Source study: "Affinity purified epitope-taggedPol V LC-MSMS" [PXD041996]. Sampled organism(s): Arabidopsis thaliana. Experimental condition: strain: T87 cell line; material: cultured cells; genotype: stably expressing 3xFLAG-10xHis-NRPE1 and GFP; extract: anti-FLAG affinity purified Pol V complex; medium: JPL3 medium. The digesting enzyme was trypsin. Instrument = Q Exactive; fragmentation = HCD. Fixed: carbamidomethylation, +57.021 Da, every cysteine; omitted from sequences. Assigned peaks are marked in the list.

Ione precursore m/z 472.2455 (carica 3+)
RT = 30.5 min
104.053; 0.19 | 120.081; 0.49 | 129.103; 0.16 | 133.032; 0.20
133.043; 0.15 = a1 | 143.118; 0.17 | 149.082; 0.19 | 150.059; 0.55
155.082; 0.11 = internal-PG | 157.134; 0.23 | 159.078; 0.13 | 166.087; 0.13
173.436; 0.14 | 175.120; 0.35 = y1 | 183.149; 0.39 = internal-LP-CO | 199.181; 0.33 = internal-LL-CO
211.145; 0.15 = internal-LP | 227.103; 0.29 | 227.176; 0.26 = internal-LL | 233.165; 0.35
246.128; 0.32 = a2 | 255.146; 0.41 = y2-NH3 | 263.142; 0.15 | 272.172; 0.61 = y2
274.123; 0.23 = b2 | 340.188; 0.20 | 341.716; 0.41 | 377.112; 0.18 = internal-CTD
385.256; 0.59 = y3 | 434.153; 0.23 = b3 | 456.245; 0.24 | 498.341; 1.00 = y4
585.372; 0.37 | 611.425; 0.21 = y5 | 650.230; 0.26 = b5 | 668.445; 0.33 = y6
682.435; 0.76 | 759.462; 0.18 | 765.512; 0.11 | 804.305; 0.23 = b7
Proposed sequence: CLCTDPGLLLPR 99%
Formula: C60H103N17O18S2; Calculated mass: 1413.7108 Da; Mass error: +2.7 ppm; Share of listed intensity explained: 53%; Cleavages seen: 9 of 11; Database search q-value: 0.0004; Stretches of unproven order: C1-L2, T4-D5